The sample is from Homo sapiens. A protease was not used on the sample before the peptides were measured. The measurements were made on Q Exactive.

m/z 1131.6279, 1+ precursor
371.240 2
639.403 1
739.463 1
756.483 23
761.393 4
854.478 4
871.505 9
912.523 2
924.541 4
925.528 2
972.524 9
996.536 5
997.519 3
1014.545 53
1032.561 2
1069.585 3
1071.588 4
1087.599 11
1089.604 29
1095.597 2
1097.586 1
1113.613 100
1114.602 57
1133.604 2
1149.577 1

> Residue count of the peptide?
Residue count: 9.

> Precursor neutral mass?
It is 1130.621 Da, since (m/z − 1.00728) × 1 gives that value.

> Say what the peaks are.
ion	m/z
y3 +PRV	371.240
y6 +KTR	756.483
y7 +D	871.505
b6	761.393
b8 +PR	1014.545
y6-NH3	739.463
y7-NH3	854.478
b8-H2O	996.536
b8-NH3	997.519
prec-H2O	1113.613
prec-NH3	1114.602

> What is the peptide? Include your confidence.
YPDKTRPRV, 99%